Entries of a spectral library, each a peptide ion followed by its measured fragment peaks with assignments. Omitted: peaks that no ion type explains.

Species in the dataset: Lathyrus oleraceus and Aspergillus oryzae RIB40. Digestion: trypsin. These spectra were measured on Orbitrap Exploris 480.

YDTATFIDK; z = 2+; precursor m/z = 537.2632
120.081 7 imm(F)
129.103 10 y1-18
130.087 7 y1-17
136.076 100 imm(Y)
147.113 19 y1
251.103 19 a2
262.140 13 y2
279.096 17 b2
375.226 7 y3
522.292 8 y4
623.341 14 y5
694.373 13 y6
795.427 27 y7
892.444 7 y8-18
910.446 24 y8
Conf.: near certain